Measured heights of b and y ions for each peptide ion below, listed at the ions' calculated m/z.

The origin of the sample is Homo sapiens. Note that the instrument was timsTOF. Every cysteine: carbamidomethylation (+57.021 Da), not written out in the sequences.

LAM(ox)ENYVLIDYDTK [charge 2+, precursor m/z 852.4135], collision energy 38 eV
332.164   414 b3
363.187   828 y3
461.206   739 b4
526.251   552 y4
575.249   577 b5
641.278   877 y5
738.313   641 b6
754.362   625 y6
837.381   999 b7
867.446   812 y7
950.465   699 b8
966.514   690 y8
1063.549   634 b9
1129.578   406 y9
1372.663   731 y11

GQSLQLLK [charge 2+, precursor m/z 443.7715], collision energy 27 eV
373.281   240 y3
386.203   244 b4
501.340   233 y4
614.424   999 y5
627.346   319 b6
701.456   898 y6

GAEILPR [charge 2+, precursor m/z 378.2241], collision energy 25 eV
258.108   80 b3
272.172   216 y2
385.256   258 y3
498.340   999 y4
627.382   365 y5
698.420   209 y6

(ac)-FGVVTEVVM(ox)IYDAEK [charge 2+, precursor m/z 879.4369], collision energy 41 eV
247.108   571 b2
346.176   642 b3
445.245   731 b4
462.219   999 y4
546.292   776 b5
625.283   839 y5
675.335   419 b6
738.367   526 y6
774.403   544 b7
873.472   392 b8
885.402   714 y7
984.471   731 y8
1020.507   562 b9
1083.539   758 y9
1133.591   482 b10
1212.582   616 y10
1313.629   455 y11
1568.788   196 y14

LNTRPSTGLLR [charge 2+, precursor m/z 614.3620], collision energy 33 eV
485.283   892 b4
646.388   699 y6
743.441   718 y7
770.416   582 b7
827.437   999 b8
940.521   824 b9
1053.605   572 b10

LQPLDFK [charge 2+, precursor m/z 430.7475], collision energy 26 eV
294.181   206 y2
409.208   168 y3
522.292   303 y4
619.345   999 y5
747.404   179 y6

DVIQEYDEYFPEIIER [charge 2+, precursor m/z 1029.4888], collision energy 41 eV
417.246   999 y3
456.245   228 b4
585.288   567 b5
748.351   427 b6
756.425   327 y6
903.493   251 y7
992.421   251 b8
1066.557   134 y8
1155.484   64 b9
1195.599   514 y9
1302.552   123 b10
1310.626   140 y10
1473.690   339 y11

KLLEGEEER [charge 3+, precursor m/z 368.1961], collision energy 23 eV
304.162   589 y2
355.270   218 b3
433.204   845 y3
484.313   371 b4
541.334   999 b5
562.247   320 y4
619.268   973 y5
670.377   43 b6
748.311   273 y6

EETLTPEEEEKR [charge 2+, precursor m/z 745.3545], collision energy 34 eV
360.140   765 b3
473.224   639 b4
574.272   801 b5
819.384   684 y6
916.437   999 y7
929.410   261 b8
1017.485   405 y8
1058.452   324 b9
1130.569   513 y9
1231.616   243 y10

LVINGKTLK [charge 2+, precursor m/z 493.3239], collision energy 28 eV
213.160   48 b2
260.197   41 y2
361.245   60 y3
489.340   101 y4
546.361   148 y5
625.403   162 b6
660.404   739 y6
726.451   139 b7
773.488   999 y7
872.556   89 y8

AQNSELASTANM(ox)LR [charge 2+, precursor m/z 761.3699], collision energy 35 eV
200.103   24 b2
288.203   34 y2
314.146   115 b3
401.178   132 b4
435.238   57 y3
530.221   261 b5
549.281   250 y4
620.318   239 y5
643.305   276 b6
714.342   230 b7
721.366   306 y6
801.374   92 b8
808.398   999 y7
879.435   816 y8
902.421   18 b9
973.458   43 b10
992.519   517 y9
1087.501   22 b11
1121.562   189 y10
1208.594   95 y11
1234.537   22 b12
1322.637   175 y12
1347.621   16 b13

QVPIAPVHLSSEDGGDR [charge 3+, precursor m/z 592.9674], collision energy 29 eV
404.189   771 y4
536.736   970 y10++
634.797   999 y12++
670.315   913 y13++
775.384   828 y15++
822.322   552 y8
935.406   837 y9
1072.465   638 y10
1171.534   457 y11
1339.624   695 y13

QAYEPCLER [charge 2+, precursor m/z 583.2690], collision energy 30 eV
304.162   218 y2
363.166   215 b3
417.246   255 y3
492.209   289 b4
577.276   121 y4
674.329   999 y5
803.372   195 y6
966.435   366 y7
1037.472   255 y8

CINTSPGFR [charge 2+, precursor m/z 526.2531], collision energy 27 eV
274.122   406 b2
379.209   425 y3
388.165   454 b3
476.262   999 y4
489.213   253 b4
563.294   359 y5
576.245   287 b5
664.341   946 y6
778.384   946 y7
891.468   124 y8